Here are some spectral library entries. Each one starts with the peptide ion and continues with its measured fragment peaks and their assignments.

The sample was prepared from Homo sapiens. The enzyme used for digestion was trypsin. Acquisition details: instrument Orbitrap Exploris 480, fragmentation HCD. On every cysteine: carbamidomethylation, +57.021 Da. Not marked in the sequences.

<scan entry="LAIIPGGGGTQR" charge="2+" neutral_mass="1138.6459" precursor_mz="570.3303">
<ms2>
<ion mass="110.071" rel="23"/>
<ion mass="120.081" rel="27"/>
<ion mass="129.102" rel="30"/>
<ion mass="133.061" rel="20"/>
<ion mass="136.076" rel="86"/>
<ion mass="143.081" rel="15"/>
<ion mass="147.112" rel="20"/>
<ion mass="155.081" rel="23" ann="int(PG)"/>
<ion mass="157.133" rel="44" ann="a2"/>
<ion mass="171.077" rel="44"/>
<ion mass="175.119" rel="52" ann="y1"/>
<ion mass="183.148" rel="14"/>
<ion mass="185.128" rel="225" ann="b2"/>
<ion mass="187.071" rel="15"/>
<ion mass="187.108" rel="15"/>
<ion mass="187.144" rel="32"/>
<ion mass="199.180" rel="53" ann="int(II-CO)"/>
<ion mass="215.138" rel="13"/>
<ion mass="227.175" rel="19" ann="int(II)"/>
<ion mass="251.103" rel="18"/>
<ion mass="253.190" rel="67"/>
<ion mass="262.150" rel="44"/>
<ion mass="298.212" rel="334" ann="b3"/>
<ion mass="311.134" rel="14"/>
<ion mass="365.185" rel="214" ann="y8++"/>
<ion mass="383.301" rel="27" ann="a4"/>
<ion mass="411.292" rel="16" ann="b4"/>
<ion mass="421.729" rel="15" ann="y9++"/>
<ion mass="436.215" rel="14"/>
<ion mass="575.291" rel="31" ann="y6"/>
<ion mass="632.311" rel="95" ann="y7"/>
<ion mass="669.331" rel="17"/>
<ion mass="685.329" rel="17"/>
<ion mass="699.398" rel="26"/>
<ion mass="711.350" rel="16" ann="y8-H2O"/>
<ion mass="712.336" rel="50" ann="y8-NH3"/>
<ion mass="729.362" rel="999" ann="y8"/>
<ion mass="842.448" rel="77" ann="y9"/>
<ion mass="857.402" rel="35"/>
<ion mass="955.530" rel="26" ann="y10"/>
</ms2>
</scan>
P(correct): 0.99

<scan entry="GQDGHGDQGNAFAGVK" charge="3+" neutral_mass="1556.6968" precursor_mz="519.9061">
<ms2>
<ion mass="110.071" rel="448" ann="Imm-H"/>
<ion mass="120.081" rel="877" ann="Imm-F"/>
<ion mass="129.066" rel="506" ann="int(AG)"/>
<ion mass="129.102" rel="430" ann="y1-H2O"/>
<ion mass="130.087" rel="239" ann="y1-NH3"/>
<ion mass="133.061" rel="446"/>
<ion mass="133.076" rel="172"/>
<ion mass="136.076" rel="999"/>
<ion mass="141.065" rel="265"/>
<ion mass="143.081" rel="258"/>
<ion mass="147.113" rel="666" ann="y1"/>
<ion mass="149.045" rel="354"/>
<ion mass="152.034" rel="209"/>
<ion mass="167.056" rel="365"/>
<ion mass="169.061" rel="666" ann="b2-NH3"/>
<ion mass="185.164" rel="268"/>
<ion mass="186.088" rel="592" ann="b2"/>
<ion mass="249.161" rel="168"/>
<ion mass="281.050" rel="281"/>
<ion mass="282.053" rel="309"/>
<ion mass="299.062" rel="775"/>
<ion mass="300.062" rel="865"/>
<ion mass="303.203" rel="427" ann="y3"/>
<ion mass="310.115" rel="258" ann="int(DGH)"/>
<ion mass="345.977" rel="172"/>
<ion mass="367.136" rel="219" ann="int(DGHG)"/>
<ion mass="370.689" rel="326"/>
<ion mass="374.240" rel="560" ann="y4"/>
<ion mass="416.039" rel="375"/>
<ion mass="416.227" rel="203"/>
<ion mass="434.743" rel="231"/>
<ion mass="482.165" rel="241"/>
<ion mass="592.346" rel="355" ann="y6"/>
<ion mass="629.300" rel="181" ann="y13++"/>
<ion mass="678.307" rel="225" ann="y14-NH3++"/>
<ion mass="686.817" rel="419" ann="y14++"/>
<ion mass="687.310" rel="258"/>
<ion mass="763.408" rel="170" ann="y8"/>
<ion mass="852.324" rel="210" ann="b9"/>
<ion mass="1063.510" rel="261" ann="y11"/>
</ms2>
</scan>
P(correct): 0.99

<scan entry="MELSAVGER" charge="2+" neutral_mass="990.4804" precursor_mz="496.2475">
<ms2>
<ion mass="120.081" rel="125"/>
<ion mass="129.103" rel="48"/>
<ion mass="136.076" rel="109"/>
<ion mass="147.113" rel="44"/>
<ion mass="158.093" rel="54" ann="y1-NH3"/>
<ion mass="170.064" rel="70"/>
<ion mass="173.128" rel="63" ann="int(LS-CO)"/>
<ion mass="175.119" rel="183" ann="y1"/>
<ion mass="179.048" rel="123"/>
<ion mass="188.074" rel="298"/>
<ion mass="197.128" rel="41"/>
<ion mass="201.123" rel="64" ann="int(LS)"/>
<ion mass="215.139" rel="70"/>
<ion mass="233.095" rel="705" ann="a2"/>
<ion mass="261.090" rel="643" ann="b2"/>
<ion mass="272.135" rel="60"/>
<ion mass="289.163" rel="62"/>
<ion mass="312.156" rel="39"/>
<ion mass="338.181" rel="242"/>
<ion mass="381.175" rel="111"/>
<ion mass="385.218" rel="48"/>
<ion mass="402.246" rel="172"/>
<ion mass="453.208" rel="48"/>
<ion mass="487.214" rel="44"/>
<ion mass="510.218" rel="44"/>
<ion mass="531.287" rel="147" ann="y5"/>
<ion mass="582.253" rel="38"/>
<ion mass="601.292" rel="49" ann="y6-NH3"/>
<ion mass="602.309" rel="43"/>
<ion mass="618.319" rel="936" ann="y6"/>
<ion mass="654.238" rel="41"/>
<ion mass="691.302" rel="49"/>
<ion mass="713.392" rel="42" ann="y7-H2O"/>
<ion mass="714.382" rel="41" ann="y7-NH3"/>
<ion mass="731.403" rel="999" ann="y7"/>
<ion mass="764.405" rel="56"/>
<ion mass="813.442" rel="37"/>
<ion mass="842.438" rel="72" ann="y8-H2O"/>
<ion mass="843.429" rel="45"/>
<ion mass="860.442" rel="397" ann="y8"/>
</ms2>
</scan>
P(correct): 0.99